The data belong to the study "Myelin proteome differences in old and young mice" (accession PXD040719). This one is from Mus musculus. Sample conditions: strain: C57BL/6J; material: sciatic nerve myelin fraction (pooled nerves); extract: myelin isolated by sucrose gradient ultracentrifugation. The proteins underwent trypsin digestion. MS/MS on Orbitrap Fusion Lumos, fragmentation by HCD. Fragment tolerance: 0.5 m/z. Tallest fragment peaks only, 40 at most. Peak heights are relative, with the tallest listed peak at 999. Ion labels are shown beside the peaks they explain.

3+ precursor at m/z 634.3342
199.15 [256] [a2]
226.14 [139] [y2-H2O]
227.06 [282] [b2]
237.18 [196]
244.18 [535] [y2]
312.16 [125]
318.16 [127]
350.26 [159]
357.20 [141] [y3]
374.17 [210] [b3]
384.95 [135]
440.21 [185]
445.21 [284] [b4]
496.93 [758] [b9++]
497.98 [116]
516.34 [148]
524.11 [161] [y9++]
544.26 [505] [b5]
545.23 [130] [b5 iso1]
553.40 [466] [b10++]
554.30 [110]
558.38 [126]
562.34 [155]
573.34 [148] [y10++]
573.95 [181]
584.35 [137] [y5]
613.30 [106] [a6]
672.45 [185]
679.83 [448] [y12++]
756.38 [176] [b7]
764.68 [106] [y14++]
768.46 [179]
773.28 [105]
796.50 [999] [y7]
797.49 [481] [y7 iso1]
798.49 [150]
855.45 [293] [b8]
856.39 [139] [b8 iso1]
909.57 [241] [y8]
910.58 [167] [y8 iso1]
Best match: PEM(+15.99)AVPDVHLPDVQLPK - 0.90; else P(+15.99)EMAVPDVHLPDVQLPK - 0.10
The doubt is over which residue is modified.
Formula: C85H137N21O26S
Share of listed intensity explained: 75%
Backbone bonds with an ion: 11 of 16
From protein: Periaxin (Prx, O55103)
Species: Mus musculus
Peptide ends: one end was not made by the enzyme
Order not fixed by the main ion series: P1-E2, P6-D7, P11-D12, V13-Q14, P16-K17